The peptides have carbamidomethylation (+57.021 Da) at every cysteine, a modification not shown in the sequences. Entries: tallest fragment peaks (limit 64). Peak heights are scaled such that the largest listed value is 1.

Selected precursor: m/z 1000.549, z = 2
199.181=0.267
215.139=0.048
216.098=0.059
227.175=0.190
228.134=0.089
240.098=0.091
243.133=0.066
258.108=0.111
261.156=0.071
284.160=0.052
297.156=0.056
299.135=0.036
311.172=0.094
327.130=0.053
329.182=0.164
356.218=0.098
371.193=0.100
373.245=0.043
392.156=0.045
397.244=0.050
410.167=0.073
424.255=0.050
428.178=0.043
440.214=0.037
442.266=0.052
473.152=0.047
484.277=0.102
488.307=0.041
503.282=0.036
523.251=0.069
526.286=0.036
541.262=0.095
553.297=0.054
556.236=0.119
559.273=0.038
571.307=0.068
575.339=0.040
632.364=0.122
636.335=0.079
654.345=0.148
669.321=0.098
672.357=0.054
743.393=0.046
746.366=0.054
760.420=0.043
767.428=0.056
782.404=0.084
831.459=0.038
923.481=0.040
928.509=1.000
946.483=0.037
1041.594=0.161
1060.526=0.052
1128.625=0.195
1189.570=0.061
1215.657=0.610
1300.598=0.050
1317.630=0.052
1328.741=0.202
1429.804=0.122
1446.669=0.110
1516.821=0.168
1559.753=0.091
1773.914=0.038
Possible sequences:
- IIEQSTISSLPAQGSDIIK (prob. 0.99)
Theoretical neutral mass: 1999.0837 Da
Share of listed intensity explained: 67%
Backbone bonds with an ion: 14 of 18
Protein match: Coatomer subunit gamma (EHI_040700, A0A8U0WPW7)
Species: Entamoeba histolytica
Stretches of unproven order: D16-K19
Annotated peaks:
y(9)	928.509
y(12)	1215.657
a(2)	199.181
y(13)	1328.741
y(11)	1128.625
b(2)	227.175
y(15)	1516.821
y(10)	1041.594
b(6)-H2O	654.345
y(6)	632.364
internal-PAQGSD	556.236
internal-EQ	258.108
b(4)	484.277
internal-IEQ	371.193
b(3)	356.218
internal-EQ-H2O	240.098
b(5)	571.307
internal-IE	243.133
internal-QS	216.098
internal-PAQ	297.156
b(7)-H2O	767.428
b(5)-H2O	553.297
b(6)	672.357
internal-TI	215.139
y(7)-NH3	743.393
y(7)	760.420
y(4)	488.307
y(5)	575.339
y(8)	831.459
y(17)	1773.914

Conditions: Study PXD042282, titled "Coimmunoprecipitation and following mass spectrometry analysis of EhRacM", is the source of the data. The specimen is from Entamoeba histolytica HM-1:IMSS. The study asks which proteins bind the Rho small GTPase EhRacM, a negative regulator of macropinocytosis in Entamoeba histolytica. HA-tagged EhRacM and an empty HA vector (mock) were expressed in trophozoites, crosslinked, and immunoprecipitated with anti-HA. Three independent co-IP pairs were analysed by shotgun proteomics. Sample details: strain: HM-1:IMSS; material: trophozoites; genotype: HA-EhRacM overexpression; treatment: DSP crosslinking; medium: BIS medium; extract: anti-HA co-immunoprecipitation eluate. Proteolysis: trypsin. Measured on Orbitrap Fusion Lumos.